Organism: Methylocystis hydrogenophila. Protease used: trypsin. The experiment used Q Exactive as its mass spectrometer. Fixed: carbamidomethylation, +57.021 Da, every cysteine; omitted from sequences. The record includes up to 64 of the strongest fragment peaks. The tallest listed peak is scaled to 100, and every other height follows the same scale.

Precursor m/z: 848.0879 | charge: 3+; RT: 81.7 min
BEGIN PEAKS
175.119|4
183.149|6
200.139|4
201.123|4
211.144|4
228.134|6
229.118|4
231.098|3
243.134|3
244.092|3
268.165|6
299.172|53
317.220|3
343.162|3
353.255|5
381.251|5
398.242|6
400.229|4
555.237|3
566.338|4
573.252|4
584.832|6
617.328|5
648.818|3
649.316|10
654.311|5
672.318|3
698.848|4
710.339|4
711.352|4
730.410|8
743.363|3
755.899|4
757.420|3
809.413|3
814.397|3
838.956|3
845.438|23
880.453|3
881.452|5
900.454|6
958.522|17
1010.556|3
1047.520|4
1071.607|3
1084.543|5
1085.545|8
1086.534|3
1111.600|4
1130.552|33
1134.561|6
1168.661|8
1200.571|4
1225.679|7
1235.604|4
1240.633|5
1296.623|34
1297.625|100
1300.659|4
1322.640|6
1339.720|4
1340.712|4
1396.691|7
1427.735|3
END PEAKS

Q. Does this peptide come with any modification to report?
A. Negative.

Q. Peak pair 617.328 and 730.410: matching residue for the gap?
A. Here the gap is 113.082, a match for leucine or isoleucine (L/I) with its residue mass of 113.084.

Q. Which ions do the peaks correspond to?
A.
m/z 317.220: y3 +AVK
m/z 617.328: y6 +NDA
m/z 730.410: y7 +L
m/z 845.438: y8 +D
m/z 958.522: y9 +L
m/z 1071.607: y10 +L
m/z 1168.661: y11 +P
m/z 584.832: y11^2
m/z 1225.679: y12 +G
m/z 1340.712: y13 +D
m/z 1427.735: y14 +S
m/z 900.454: y18^2
m/z 229.118: b2 +VE
m/z 343.162: b3 +N
m/z 573.252: b5 +ET
m/z 672.318: b6 +V
m/z 743.363: b7 +A
m/z 814.397: b8 +A
m/z 555.237: b5-18
m/z 654.311: b6-18
m/z 201.123: a2
m/z 268.165: int(GPL)
m/z 381.251: int(GPLL)

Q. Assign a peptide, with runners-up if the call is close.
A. VENETVAATEASDGPLLDLNDAAVK
Conf.: 0.99

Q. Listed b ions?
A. b2, b3, b5, b6, b7 and b8.

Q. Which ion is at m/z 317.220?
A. Peak m/z 317.220 -> y3: the last 3 residues (AVK), charge 1+.

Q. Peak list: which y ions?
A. y3, y6, y7, y8, y9, y10, y11, y12, y13, y14 and y18.